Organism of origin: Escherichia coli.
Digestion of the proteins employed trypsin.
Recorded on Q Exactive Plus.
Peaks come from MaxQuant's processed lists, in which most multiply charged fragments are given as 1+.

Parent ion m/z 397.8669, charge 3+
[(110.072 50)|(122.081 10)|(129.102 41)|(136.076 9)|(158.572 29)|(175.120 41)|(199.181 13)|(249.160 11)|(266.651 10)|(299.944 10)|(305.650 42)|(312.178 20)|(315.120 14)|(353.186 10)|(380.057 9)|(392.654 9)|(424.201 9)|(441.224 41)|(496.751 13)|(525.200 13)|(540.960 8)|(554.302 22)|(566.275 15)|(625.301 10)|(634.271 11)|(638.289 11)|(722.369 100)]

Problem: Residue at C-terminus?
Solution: The residue is arginine (R).

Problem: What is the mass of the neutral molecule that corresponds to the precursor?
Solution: 1190.579 Da = 3 × (m/z − 1.00728).

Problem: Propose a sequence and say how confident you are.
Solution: GTHNDLLEHR
Conf.: confident

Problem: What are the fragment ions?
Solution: 175.120 -> y1; 312.178 -> y2; 441.224 -> y3; 554.302 -> y4; 525.200 -> b5; 638.289 -> b6; 424.201 -> y3-NH3; 110.072 -> imm H

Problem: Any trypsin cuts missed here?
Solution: No missed sites.

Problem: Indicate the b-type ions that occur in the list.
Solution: b5 and b6.